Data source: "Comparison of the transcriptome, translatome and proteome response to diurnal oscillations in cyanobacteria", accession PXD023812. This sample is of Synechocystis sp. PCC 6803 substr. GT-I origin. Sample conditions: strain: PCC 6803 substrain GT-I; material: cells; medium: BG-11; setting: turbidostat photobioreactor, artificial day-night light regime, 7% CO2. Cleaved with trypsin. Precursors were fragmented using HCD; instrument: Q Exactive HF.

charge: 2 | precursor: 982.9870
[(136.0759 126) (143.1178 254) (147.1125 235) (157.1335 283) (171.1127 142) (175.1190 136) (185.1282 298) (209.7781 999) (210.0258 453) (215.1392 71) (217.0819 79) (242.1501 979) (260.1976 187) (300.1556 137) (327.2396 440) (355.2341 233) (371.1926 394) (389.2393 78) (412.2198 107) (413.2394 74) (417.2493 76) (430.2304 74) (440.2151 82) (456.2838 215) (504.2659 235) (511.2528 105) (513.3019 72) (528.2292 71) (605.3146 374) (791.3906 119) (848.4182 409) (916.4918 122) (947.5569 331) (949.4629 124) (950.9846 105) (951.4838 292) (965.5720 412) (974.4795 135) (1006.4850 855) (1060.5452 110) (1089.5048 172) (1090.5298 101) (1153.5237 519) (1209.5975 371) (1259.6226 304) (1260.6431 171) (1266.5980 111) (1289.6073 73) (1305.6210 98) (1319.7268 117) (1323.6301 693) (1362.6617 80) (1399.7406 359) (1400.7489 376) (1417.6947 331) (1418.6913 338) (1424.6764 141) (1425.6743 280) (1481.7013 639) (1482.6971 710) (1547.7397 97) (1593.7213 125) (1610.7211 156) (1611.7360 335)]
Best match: IAGLEGTGLM[Oxidation]GTGWTDELK
Match confidence: 0.99
Other contenders: -
Mods: oxidation on M10
Formula: C85H137N21O30S
Monoisotopic mass: 1963.9561 Da
Source protein: Pyridine nucleotide-disulfide oxidoreductase domain-containing protein 2 (crtO, Q55808)
Observed mass: 1963.959 Da
Ion assignments: y1 +K 147.11; y2 +L 260.20; y3 +E 389.24; y4 +D 504.27; y5 +T 605.31; y6 +W 791.39; y7 +G 848.42; y8 +T 949.46; y9 +G 1006.49; y10 +M[Oxidation] 1153.52; y11 +L 1266.60; y12 +G 1323.63; y13 +T 1424.68; y14 +G 1481.70; y15 +E 1610.72; b2 +IA 185.13; b3 +G 242.15; b4 +L 355.23; y12-CH4SO 1259.62; y12-H2O 1305.62; y14-CH4SO 1417.69; y15-NH3 1593.72; a2 157.13; a4 327.24; parent-CH4SO^2 950.98; parent-NH3^2 974.48; GL-CO internal 143.12; GL internal 171.11; TD internal 217.08; GLE internal 300.16; AGLE internal 371.19; y14-CH4SO iso1 1418.69; y14 iso1 1482.70